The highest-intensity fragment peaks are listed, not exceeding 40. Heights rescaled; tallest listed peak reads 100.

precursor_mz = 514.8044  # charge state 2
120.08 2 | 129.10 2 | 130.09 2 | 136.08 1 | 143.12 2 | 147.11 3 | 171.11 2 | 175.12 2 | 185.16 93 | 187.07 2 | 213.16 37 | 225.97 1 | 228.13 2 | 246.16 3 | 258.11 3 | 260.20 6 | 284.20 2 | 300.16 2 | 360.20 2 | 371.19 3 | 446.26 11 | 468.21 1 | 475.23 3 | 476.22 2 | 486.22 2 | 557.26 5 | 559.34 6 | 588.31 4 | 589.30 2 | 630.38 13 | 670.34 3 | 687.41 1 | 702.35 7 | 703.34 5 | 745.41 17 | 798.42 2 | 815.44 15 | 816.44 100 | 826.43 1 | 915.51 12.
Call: LVADAIGELK
Certainty: very high, 99%
Could also be: n/a
Mods: none; Monoisotopic mass: 1027.5914 Da; Precursor mass error: +2.8 ppm; Share of listed intensity explained: 83%; Cleavages seen: 8 of 9; Protein match: Malate dehydrogenase (F2P81_001675, A0A2U9AZG3); Position in protein: 314-323
Labelled peaks: 129.10 y1-H2O, 130.09 y1-NH3, 143.12 VA-CO internal, 147.11 y1, 171.11 VA internal, 185.16 a2, 187.07 AD internal, 213.16 b2, 258.11 ADA internal, 260.20 y2, 284.20 b3, 300.16 DAI internal, 371.19 ADAI internal, 446.26 y4, 559.34 y5, 630.38 y6, 745.41 y7, 816.44 y8, 915.51 y9

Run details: This sample is of Scophthalmus maximus origin. Experimental condition: material: liver lipid droplets; time: 48 hours post-injection; treatment: PBS injection (control). The enzyme used for digestion was trypsin. Spectra were recorded on Q Exactive HF using HCD fragmentation.